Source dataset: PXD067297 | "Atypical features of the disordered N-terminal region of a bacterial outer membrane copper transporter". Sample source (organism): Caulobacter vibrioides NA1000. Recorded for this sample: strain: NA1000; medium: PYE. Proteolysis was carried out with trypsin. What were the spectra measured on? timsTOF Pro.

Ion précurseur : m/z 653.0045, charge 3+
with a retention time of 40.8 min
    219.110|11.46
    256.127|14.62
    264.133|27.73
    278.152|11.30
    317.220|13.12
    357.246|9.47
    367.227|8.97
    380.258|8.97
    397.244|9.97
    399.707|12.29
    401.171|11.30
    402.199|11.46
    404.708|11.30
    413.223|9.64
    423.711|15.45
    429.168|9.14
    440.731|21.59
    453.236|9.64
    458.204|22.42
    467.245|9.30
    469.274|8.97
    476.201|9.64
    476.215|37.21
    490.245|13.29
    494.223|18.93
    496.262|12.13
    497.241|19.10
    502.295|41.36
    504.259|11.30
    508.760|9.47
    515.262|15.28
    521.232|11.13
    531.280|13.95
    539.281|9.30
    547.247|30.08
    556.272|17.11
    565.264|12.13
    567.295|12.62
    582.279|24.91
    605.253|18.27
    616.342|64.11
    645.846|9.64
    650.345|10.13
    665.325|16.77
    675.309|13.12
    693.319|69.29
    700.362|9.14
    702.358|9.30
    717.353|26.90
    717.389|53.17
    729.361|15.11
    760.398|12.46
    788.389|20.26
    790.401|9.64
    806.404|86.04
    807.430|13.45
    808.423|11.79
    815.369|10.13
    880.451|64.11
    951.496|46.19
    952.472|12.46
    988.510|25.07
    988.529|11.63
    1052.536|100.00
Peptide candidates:
1. (cam)-AYTTAQLVTAYTNANLGK | 0.60
Annotation: 317.220 [y3]; 502.295 [y5]; 616.342 [y6]; 717.389 [y7]; 880.451 [y8]; 440.731 [y8++]; 951.496 [y9]; 1052.536 [y10]; 494.223 [b4]; 565.264 [b5]; 693.319 [b6]; 806.404 [b7]; 700.362 [y7-NH3]; 467.245 [y9-H2O++]; 567.295 [y11-H2O++]; 476.215 [b4-H2O]; 547.247 [b5-H2O]; 675.309 [b6-H2O]; 788.389 [b7-H2O]; 988.510 [b9-H2O]; 264.133 [a2]; 665.325 [a6]; 402.199 [internal TTAQ]